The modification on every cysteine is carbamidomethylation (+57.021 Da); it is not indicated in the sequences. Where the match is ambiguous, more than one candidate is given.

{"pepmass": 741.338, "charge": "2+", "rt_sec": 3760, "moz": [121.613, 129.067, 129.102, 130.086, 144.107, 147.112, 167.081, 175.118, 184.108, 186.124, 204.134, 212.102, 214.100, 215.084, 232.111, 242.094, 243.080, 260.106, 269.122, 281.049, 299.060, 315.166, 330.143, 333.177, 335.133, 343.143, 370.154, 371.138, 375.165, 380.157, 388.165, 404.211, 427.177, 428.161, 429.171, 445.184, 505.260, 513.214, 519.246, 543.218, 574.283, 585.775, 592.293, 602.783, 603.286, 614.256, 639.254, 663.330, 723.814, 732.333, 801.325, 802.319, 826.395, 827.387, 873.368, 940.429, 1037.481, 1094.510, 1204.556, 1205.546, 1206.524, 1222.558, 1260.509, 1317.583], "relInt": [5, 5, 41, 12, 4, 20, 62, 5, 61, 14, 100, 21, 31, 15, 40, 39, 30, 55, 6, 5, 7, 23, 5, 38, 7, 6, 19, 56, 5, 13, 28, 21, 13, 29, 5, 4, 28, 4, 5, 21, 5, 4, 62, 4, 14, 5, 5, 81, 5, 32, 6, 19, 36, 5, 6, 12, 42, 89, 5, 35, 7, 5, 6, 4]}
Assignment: QMQGPNYASTAEGK [99%]
Mods: none | Theoretical neutral mass: 1480.6616 Da | Cleavages seen: 12 of 13 | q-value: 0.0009 | Measured neutral mass: 1480.661 Da | Residues whose order the peaks leave open: Q1-M2
Fragment ions:
y2: 204.134
y11: 1094.510
y7: 663.330
y6: 592.293
internal PN-28: 184.108
b3-17: 371.138
b2: 260.106
y10: 1037.481
y1-18: 129.102
a2: 232.111
b2-18: 242.094
y3: 333.177
y8: 826.395
y12-17: 1205.546
precursor-18^2+: 732.333
b2-17: 243.080
b4-17: 428.161
b3: 388.165
y5: 505.260
y3-18: 315.166
internal PN: 212.102
y4: 404.211
y1: 147.112
b3-18: 370.154
b7-17: 802.319
y2-18: 186.124
b4-18: 427.177
y9: 940.429
y1-17: 130.086
b7-18: 801.325
internal GPN: 269.122
y12: 1222.558
y10^2+: 519.246
b6-17: 639.254
internal PNY: 375.165
y12-18: 1204.556
y6-18: 574.283
y12-18^2+: 602.783
b4: 445.184

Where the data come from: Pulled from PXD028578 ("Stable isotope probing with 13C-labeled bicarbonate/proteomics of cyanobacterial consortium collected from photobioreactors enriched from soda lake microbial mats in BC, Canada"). Sample details: organism: cyanobacterial consortium (Candidatus Phormidium alkaliphilum with heterotrophic bacteria); material: cell pellet; treatment: 13C-bicarbonate (2% 13C); setting: stirred photobioreactor, 16:8 h light:dark. The enzyme used for digestion was trypsin. Instrument: Q Exactive, HCD.